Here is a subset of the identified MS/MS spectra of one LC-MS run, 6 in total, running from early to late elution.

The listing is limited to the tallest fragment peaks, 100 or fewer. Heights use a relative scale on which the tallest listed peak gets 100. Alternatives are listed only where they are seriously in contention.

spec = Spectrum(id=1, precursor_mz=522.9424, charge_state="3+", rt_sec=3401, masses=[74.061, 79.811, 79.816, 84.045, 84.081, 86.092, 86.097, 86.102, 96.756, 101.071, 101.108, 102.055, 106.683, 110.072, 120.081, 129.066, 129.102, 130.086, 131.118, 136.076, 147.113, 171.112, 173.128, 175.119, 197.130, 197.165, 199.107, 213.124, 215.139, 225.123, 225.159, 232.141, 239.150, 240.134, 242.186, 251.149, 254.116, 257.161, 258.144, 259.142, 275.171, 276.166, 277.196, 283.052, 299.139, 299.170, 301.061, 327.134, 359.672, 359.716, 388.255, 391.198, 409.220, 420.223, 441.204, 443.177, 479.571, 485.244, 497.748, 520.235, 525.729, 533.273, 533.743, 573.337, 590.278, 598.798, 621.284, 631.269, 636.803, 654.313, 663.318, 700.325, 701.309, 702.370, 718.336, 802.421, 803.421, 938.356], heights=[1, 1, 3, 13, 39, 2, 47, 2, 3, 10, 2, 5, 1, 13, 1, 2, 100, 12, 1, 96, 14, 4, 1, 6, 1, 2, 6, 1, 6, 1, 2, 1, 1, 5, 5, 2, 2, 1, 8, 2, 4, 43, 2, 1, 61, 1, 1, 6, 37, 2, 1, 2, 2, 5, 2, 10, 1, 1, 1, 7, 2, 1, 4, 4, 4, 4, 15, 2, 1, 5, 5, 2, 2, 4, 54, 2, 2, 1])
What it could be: {"LKELEDHEANIQK": "high"}
Annotation: 74.061 -> y1²⁺ | 84.045 -> E-H2O immonium | 84.081 -> K-NH3 immonium | 86.097 -> L/I immonium | 101.071 -> Q immonium | 101.108 -> K immonium | 102.055 -> E immonium | 110.072 -> H immonium | 129.102 -> y1-H2O | 130.086 -> y1-NH3 | 147.113 -> y1 | 225.159 -> b2-NH3 | 242.186 -> b2 | 257.161 -> y2-H2O | 258.144 -> y2-NH3 | 275.171 -> y2 | 299.170 -> ANI internal | 388.255 -> y3 | 420.223 -> y7²⁺ | 485.244 -> y12³⁺ | 497.748 -> b8²⁺ | 533.273 -> b9²⁺ | 533.743 -> y9-NH3²⁺ | 573.337 -> y5 | 590.278 -> b10²⁺ | 598.798 -> y10²⁺ | 654.313 -> y11-H2O²⁺ | 663.318 -> y11²⁺ | 702.370 -> y6

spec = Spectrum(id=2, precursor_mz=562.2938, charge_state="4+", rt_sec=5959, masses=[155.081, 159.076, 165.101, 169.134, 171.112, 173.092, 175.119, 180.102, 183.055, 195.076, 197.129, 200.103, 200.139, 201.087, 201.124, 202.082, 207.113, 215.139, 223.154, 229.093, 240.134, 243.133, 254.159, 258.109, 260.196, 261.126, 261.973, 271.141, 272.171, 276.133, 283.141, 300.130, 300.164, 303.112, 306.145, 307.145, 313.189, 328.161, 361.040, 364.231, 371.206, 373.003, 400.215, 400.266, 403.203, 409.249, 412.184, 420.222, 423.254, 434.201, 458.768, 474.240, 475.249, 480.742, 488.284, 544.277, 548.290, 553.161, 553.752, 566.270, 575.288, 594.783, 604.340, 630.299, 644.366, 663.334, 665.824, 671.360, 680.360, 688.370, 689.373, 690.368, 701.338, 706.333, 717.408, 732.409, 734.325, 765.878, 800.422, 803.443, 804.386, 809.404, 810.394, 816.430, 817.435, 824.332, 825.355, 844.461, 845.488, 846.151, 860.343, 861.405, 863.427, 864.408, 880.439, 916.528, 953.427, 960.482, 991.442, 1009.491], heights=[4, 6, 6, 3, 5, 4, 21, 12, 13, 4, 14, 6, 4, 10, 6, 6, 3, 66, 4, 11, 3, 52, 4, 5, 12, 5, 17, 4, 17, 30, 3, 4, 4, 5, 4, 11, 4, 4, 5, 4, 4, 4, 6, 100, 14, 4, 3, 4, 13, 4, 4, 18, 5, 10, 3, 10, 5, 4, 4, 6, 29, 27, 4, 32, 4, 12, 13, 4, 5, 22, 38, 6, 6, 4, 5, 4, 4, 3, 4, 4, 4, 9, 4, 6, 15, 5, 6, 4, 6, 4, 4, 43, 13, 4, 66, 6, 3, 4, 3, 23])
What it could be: {"YKQALLGAAAAGGNVGDSSDPRK": "high"}
Annotation: 200.103 -> GAA internal | 229.093 -> GGN internal | 271.141 -> GNV internal | 300.130 -> AGGN internal | 313.189 -> QAL internal | 328.161 -> GGNV internal | 400.266 -> y3 | 403.203 -> b3-NH3 | 420.222 -> b3 | 423.254 -> b8²⁺ | 458.768 -> b9²⁺ | 474.240 -> b4-NH3 | 480.742 -> y9²⁺ | 566.270 -> y11²⁺ | 594.783 -> y12²⁺ | 604.340 -> b5 | 630.299 -> y13²⁺ | 665.824 -> y14²⁺ | 671.360 -> y6-H2O | 701.338 -> y15²⁺ | 804.386 -> y7 | 845.488 -> b8 | 861.405 -> y8 | 916.528 -> b9 | 960.482 -> y9

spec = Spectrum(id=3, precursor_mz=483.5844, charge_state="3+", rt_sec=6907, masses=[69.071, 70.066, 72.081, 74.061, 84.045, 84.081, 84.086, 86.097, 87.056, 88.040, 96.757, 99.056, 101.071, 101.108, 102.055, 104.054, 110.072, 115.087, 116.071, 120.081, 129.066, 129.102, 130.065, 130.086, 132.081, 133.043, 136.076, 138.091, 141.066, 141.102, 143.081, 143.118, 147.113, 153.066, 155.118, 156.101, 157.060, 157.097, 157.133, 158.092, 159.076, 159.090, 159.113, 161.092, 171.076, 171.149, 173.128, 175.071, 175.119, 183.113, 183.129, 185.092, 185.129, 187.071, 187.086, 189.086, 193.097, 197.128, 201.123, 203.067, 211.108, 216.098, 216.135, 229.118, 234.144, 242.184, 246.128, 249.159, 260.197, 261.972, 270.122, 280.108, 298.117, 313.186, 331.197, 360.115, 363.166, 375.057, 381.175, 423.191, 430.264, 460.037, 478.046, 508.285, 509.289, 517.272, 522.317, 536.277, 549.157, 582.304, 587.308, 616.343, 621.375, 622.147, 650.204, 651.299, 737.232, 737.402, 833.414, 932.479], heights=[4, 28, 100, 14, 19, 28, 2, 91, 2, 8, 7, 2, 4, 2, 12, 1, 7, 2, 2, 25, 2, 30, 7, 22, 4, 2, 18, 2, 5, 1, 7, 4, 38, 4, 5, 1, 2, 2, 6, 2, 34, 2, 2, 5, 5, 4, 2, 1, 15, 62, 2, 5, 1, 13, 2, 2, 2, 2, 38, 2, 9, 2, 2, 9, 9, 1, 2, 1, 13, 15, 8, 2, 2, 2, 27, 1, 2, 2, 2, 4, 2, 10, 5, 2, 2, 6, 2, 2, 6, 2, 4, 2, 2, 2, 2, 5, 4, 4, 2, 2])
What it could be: {"DAVDREIGYVPSK": "high"}
Annotation: 70.066 -> P immonium | 72.081 -> V immonium | 74.061 -> y1²⁺ | 84.045 -> E-H2O immonium | 84.081 -> K-NH3 immonium | 86.097 -> L/I immonium | 88.040 -> a1 | 101.108 -> K immonium | 102.055 -> E immonium | 129.102 -> y1-H2O | 130.086 -> y1-NH3 | 136.076 -> Y immonium | 147.113 -> y1 | 157.097 -> y3-H2O²⁺ | 159.076 -> a2 | 185.092 -> PS internal | 187.071 -> b2 | 197.128 -> VP internal | 216.135 -> y2-H2O | 234.144 -> y2 | 313.186 -> y3-H2O | 331.197 -> y3 | 430.264 -> y4 | 582.304 -> y10²⁺

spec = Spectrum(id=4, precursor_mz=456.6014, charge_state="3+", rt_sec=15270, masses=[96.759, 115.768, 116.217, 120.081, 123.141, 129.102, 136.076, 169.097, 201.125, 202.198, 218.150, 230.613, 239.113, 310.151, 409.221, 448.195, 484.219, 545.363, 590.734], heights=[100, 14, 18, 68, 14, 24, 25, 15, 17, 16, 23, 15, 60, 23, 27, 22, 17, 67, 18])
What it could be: {"THAVVSDLTLLAK": "fairly high"}
Annotation: 129.102 -> y1-H2O | 201.125 -> y2-NH3 | 218.150 -> y2 | 239.113 -> b2 | 310.151 -> b3 | 409.221 -> b4 | 545.363 -> y5

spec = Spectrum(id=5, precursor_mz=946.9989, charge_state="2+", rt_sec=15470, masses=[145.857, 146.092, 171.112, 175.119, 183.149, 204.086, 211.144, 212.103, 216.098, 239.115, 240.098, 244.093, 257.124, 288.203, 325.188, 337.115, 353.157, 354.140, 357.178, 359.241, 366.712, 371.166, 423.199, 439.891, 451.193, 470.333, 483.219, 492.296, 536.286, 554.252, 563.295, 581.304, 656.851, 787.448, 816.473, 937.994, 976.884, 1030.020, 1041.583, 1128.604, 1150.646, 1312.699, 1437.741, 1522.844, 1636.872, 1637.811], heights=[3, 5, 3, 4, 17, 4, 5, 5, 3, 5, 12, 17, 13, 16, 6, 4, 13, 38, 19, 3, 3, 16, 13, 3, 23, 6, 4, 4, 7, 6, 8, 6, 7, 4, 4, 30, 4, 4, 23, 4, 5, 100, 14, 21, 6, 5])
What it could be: {"QQNPLPSSPQGGPLGFLR": "high"}
Annotation: 171.112 -> LG internal | 175.119 -> y1 | 183.149 -> PL-CO internal | 211.144 -> PL internal | 212.103 -> NP internal | 239.115 -> b2-H2O | 240.098 -> b2-NH3 | 257.124 -> b2 | 288.203 -> y2 | 325.188 -> NPL internal | 353.157 -> b3-H2O | 354.140 -> b3-NH3 | 371.166 -> b3 | 451.193 -> b4-NH3 | 492.296 -> y4 | 554.252 -> PSSPQG internal | 563.295 -> b5-H2O | 581.304 -> b5 | 656.851 -> y13²⁺ | 816.473 -> y8 | 937.994 -> precursor-H2O²⁺ | 1041.583 -> y10 | 1128.604 -> y11 | 1312.699 -> y13 | 1522.844 -> y15 | 1636.872 -> y16

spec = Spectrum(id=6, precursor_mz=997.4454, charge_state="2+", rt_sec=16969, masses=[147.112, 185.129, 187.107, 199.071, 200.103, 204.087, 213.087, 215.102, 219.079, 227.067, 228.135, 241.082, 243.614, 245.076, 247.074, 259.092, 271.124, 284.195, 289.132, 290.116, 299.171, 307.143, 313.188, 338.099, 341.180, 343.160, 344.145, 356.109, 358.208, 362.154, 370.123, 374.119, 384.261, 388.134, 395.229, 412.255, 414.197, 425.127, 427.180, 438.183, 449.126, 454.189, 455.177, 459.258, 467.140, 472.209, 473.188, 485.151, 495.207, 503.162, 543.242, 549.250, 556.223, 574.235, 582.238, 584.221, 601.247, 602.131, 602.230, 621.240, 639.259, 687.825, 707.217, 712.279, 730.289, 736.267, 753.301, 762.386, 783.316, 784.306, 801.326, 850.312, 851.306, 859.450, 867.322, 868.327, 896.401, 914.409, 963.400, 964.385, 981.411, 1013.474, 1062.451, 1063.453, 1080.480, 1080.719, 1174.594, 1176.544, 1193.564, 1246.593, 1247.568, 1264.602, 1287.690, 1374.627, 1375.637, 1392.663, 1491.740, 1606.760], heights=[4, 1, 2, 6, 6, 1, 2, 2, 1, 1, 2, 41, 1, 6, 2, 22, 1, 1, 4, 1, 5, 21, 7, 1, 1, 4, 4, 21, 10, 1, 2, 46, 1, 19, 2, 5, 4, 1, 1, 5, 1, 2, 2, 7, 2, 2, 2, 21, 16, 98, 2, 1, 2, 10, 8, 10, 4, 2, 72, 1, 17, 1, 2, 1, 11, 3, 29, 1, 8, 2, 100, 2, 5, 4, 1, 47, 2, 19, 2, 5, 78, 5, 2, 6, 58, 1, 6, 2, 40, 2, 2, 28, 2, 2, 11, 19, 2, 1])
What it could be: {"(ac)-SEEDVQALVIDNGSGMC(cam)K": "high"}
Annotation: 147.112 -> y1 | 185.129 -> AL internal | 187.107 -> DV-CO internal | 200.103 -> QA internal | 215.102 -> DV internal | 227.067 -> ED-H2O internal | 228.135 -> VQ internal | 241.082 -> b2-H2O | 245.076 -> ED internal | 259.092 -> b2 | 284.195 -> ALV internal | 289.132 -> y2-H2O | 290.116 -> y2-NH3 | 299.171 -> VQA internal | 307.143 -> y2 | 313.188 -> QAL internal | 343.160 -> DVQ internal | 344.145 -> EDV internal | 356.109 -> EED-H2O internal | 370.123 -> b3-H2O | 374.119 -> EED internal | 388.134 -> b3 | 412.255 -> VQAL internal | 414.197 -> DVQA internal | 438.183 -> y3 | 473.188 -> EEDV internal | 485.151 -> b4-H2O | 495.207 -> y4 | 503.162 -> b4 | 574.235 -> a5 | 582.238 -> y5 | 584.221 -> b5-H2O | 602.230 -> b5 | 639.259 -> y6 | 687.825 -> y13-H2O²⁺ | 712.279 -> b6-H2O | 730.289 -> b6 | 753.301 -> y7 | 783.316 -> b7-H2O | 784.306 -> b7-NH3 | 801.326 -> b7 | 850.312 -> y8-H2O | 851.306 -> y8-NH3 | 868.327 -> y8 | 896.401 -> b8-H2O | 914.409 -> b8 | 963.400 -> y9-H2O | 964.385 -> y9-NH3 | 981.411 -> y9 | 1013.474 -> b9 | 1063.453 -> y10-NH3 | 1080.480 -> y10 | 1176.544 -> y11-NH3 | 1193.564 -> y11 | 1246.593 -> y12-H2O | 1247.568 -> y12-NH3 | 1264.602 -> y12 | 1375.637 -> y13-NH3 | 1392.663 -> y13 | 1491.740 -> y14 | 1606.760 -> y15

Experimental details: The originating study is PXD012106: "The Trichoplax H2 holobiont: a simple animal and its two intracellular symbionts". Source organism: Trichoplax sp. H2. Recorded for this sample: material: whole animals. Protein digestion was performed with trypsin. These are HCD spectra acquired on Q Exactive.